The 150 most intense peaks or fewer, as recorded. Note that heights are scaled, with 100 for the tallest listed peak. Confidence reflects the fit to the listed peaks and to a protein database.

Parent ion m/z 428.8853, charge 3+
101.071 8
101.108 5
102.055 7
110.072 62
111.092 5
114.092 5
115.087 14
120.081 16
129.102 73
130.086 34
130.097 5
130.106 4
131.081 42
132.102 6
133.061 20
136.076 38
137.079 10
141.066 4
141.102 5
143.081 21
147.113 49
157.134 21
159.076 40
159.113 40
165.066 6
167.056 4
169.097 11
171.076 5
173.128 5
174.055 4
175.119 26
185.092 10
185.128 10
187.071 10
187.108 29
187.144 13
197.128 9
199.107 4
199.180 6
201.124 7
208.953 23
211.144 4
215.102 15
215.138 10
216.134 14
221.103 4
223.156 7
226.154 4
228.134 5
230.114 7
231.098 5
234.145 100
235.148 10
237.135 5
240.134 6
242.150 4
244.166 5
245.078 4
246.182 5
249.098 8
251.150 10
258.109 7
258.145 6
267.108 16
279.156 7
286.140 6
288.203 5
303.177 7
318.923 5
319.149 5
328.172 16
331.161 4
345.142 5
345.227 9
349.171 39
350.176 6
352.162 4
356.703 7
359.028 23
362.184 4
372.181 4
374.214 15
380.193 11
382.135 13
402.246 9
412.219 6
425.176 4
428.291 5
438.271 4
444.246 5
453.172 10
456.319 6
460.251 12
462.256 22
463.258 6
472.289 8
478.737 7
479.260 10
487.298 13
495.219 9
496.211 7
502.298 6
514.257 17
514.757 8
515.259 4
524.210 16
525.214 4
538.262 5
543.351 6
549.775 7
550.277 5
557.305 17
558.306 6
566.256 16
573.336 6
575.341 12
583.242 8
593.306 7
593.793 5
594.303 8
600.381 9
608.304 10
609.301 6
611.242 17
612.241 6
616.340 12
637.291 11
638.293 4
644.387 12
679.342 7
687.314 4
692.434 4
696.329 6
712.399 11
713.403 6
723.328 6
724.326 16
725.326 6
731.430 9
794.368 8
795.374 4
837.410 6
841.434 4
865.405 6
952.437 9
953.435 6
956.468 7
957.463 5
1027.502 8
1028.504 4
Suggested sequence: VSAADEHIIN(+0.98)SK (0.99)
Mods: deamidation on N10; Molecular formula: C54H89N15O21; Precursor error: -1.3 ppm; Share of listed intensity explained: 43%
Fragment matches: 101.11 -> imm(K), 102.06 -> imm(E), 110.07 -> imm(H), 129.10 -> y1-18, 130.09 -> y1-17, 130.11 -> y1-18+i, 147.11 -> y1, 159.11 -> a2, 169.10 -> b2-18, 187.11 -> b2, 216.13 -> y2-18, 230.11 -> int(SAA), 234.15 -> y2, 235.15 -> y2+i, 240.13 -> b3-18, 258.11 -> int(AAD), 258.15 -> b3, 331.16 -> y3-18, 345.14 -> int(SAAD), 349.17 -> y3, 350.18 -> y3+i, 356.70 -> y6(2+), 362.18 -> int(EHI-18), 380.19 -> int(EHI), 382.14 -> int(DEH), 412.22 -> y7-18(2+), 444.25 -> y4-18, 453.17 -> int(ADEH), 462.26 -> y4, 463.26 -> y4+i, 478.74 -> y8(2+), 479.26 -> int(HIIN(+0.98)), 495.22 -> int(DEHI), 514.26 -> y9(2+), 514.76 -> y9(2+)+i, 515.26 -> y9(2+)+2i, 549.78 -> y10(2+), 550.28 -> y10(2+)+i, 575.34 -> y5, 712.40 -> y6, 713.40 -> y6+i, 841.43 -> y7, 956.47 -> y8, 957.46 -> y8+i, 1027.50 -> y9, 1028.50 -> y9+i

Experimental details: Derived from Drosophila melanogaster. The proteins were cleaved with trypsin. Recorded with HCD fragmentation (instrument: Q Exactive).